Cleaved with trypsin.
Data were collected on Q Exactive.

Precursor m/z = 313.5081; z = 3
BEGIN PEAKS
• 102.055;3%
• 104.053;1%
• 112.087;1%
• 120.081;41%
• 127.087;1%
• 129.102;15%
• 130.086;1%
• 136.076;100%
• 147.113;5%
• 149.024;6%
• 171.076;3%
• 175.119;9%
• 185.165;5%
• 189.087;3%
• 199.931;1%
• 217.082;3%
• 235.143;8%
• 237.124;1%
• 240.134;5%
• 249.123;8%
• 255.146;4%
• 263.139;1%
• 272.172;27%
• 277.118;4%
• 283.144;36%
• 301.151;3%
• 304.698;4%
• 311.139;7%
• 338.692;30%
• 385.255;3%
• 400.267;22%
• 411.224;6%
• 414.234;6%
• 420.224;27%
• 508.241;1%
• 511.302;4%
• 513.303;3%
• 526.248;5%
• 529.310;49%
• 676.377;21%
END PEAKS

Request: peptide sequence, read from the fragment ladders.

The precursor at m/z 313.5081, charge 3+, has a neutral mass of 937.502 Da.

y series, read from the C-terminus, beginning at water plus a proton (19.018):
y1 175.119: +156.101 = R
y2 272.172: +97.053 = P
y3 400.267: +128.095 = K
y4 529.310: +129.043 = E
y5 676.377: +147.067 = F
Last y -> MH+ (whole peptide): 262.13 = possibly V + Y (order not shown)

What the steps support is <gap 262.13>FEKPR; they leave the rest open.

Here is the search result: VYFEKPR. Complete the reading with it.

Gap 262.13 -> VY (262.132)
Its calculated mass is 937.502 Da, and the precursor gives 937.502.

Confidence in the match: almost certain, 99%
Matched peaks:
m/z 136.076: imm(Y)
m/z 529.310: y4
m/z 120.081: imm(F)
m/z 283.144: int(YF-CO)
m/z 338.692: y5(2+)
m/z 272.172: y2
m/z 420.224: y6(2+)
m/z 400.267: y3
m/z 676.377: y5
m/z 175.119: y1
m/z 235.143: a2
m/z 249.123: int(FE-CO)
m/z 311.139: int(YF)
m/z 255.146: y2-NH3
m/z 277.118: int(FE)
m/z 511.302: y4-H2O
m/z 102.055: imm(E)
m/z 112.087: imm(R-NH3)
m/z 263.139: b2